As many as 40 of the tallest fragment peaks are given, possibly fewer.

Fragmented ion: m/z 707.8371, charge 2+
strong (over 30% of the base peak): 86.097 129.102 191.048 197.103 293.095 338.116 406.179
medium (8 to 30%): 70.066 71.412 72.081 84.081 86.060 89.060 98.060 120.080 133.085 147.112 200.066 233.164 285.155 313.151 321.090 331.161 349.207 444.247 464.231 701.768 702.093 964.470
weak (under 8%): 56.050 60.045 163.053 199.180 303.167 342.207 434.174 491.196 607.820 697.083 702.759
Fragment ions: 147.112 [y1 +K] | 349.207 [y3 +TT] | 464.231 [y4 +D] | 964.470 [y9] | 191.048 [b1 +(carb)-M(ox)] | 338.116 [b2 +F] | 129.102 [y1-18] | 163.053 [a1] | 60.045 [immonium S] | 84.081 [immonium K-17] | 86.097 [immonium L/I] | 120.080 [immonium F]
Putative IDs: {"(carb)-M(ox)FIGGLSWDTTK": "highly likely, 90%"}
Mass error: -0.1 ppm; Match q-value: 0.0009; Protein match: Heterogeneous nuclear ribonucleoprotein D0 (HNRNPD, Q14103); Residues: 99-110; Organism: Homo sapiens

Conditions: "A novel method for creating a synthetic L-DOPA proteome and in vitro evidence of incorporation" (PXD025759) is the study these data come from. Taxon: Homo sapiens. Experimental condition: strain: SH-SY5Y; material: cell lysate tryptic digest (pooled, untreated cells); treatment: tyrosinase conversion; dose: tyrosinase:peptide 10:1. The sample was digested using trypsin. The instrument in this experiment was Q Exactive.